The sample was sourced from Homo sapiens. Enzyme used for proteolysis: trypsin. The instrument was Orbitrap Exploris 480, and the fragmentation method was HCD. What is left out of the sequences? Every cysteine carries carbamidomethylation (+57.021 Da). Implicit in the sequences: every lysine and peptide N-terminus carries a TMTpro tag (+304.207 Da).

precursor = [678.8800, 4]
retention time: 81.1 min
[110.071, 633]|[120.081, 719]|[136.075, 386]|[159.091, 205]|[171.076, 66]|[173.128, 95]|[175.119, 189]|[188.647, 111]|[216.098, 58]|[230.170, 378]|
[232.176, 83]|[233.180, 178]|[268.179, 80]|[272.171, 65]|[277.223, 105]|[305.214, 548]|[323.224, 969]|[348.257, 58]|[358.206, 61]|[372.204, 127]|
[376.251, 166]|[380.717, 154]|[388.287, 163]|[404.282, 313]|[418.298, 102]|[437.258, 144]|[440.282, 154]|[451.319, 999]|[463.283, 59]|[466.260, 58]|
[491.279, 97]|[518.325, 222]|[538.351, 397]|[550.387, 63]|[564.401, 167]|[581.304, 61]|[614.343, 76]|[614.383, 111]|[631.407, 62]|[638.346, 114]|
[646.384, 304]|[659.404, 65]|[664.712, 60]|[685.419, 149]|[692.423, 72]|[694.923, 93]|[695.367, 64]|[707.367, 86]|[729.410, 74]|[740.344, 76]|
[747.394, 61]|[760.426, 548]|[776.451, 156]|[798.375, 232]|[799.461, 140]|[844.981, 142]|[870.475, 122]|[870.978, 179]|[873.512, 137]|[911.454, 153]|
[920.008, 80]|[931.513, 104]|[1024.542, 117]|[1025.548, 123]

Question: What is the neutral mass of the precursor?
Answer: Neutral mass = 4 × (m/z − 1.00728) = 2711.491 Da.

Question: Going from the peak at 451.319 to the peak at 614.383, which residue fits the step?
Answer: The two peaks differ by 163.064; this matches tyrosine (Y), residue mass 163.063.

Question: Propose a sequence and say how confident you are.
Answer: ADFCIIHYAGKVDYK
Certainty: 99%
Other candidates: none in contention

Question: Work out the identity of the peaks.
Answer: 110.07 immonium H, 120.08 immonium F, 136.08 immonium Y, 305.21 intact tag, 348.26 a1, 376.25 b1, 451.32 y1, 463.28 a2, 491.28 b2, 581.30 b7 2+, 614.38 y2, 638.35 b3, 659.40 y6 2+, 694.92 y7 2+, 729.41 y3, 776.45 y8 2+, 798.38 b4, 844.98 y9 2+, 911.45 b5, 1024.54 b6, 1025.55 b6 isotope

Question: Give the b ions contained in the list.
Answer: b1, b2, b3, b4, b5, b6 and b7.

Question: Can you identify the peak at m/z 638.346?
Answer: Ion: b3. m/z: 638.346. Corresponds to the first 3 residues (ADF), charge 1+.